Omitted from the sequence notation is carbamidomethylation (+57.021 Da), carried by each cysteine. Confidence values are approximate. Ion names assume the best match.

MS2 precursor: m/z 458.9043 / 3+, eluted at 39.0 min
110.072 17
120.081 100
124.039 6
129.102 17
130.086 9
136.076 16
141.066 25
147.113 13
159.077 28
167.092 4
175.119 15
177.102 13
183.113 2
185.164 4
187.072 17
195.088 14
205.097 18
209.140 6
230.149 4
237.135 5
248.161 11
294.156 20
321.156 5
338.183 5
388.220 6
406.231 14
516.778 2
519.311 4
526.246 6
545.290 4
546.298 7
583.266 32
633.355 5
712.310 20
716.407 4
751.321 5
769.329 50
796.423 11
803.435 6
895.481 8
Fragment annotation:
147.113 → y1 +K
248.161 → y2 +T
406.231 → y4 +GT
519.311 → y5 +I
633.355 → y6 +N
796.423 → y7 +Y
895.481 → y8 +V
516.778 → y9^2 +H
545.290 → y10^2 +G
187.072 → b2 +GE
129.102 → y1-18
130.086 → y1-17
230.149 → y2-18
388.220 → y4-18
159.077 → a2
294.156 → int. VGH
110.072 → immonium H
136.076 → immonium Y
Likeliest peptide: GEVGHVYNIGTTK - high, 99%
PTMs: none
Molecular formula: C60H95N17O20
Calculated mass: 1373.6939 Da
Precursor error: -2.1 ppm
Cleavages seen: 10 of 12
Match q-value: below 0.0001
Species: Solanum lycopersicum
Measured neutral mass: 1373.691 Da

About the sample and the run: Biological source: Solanum lycopersicum. Digestion was done with trypsin. Spectra from Q Exactive.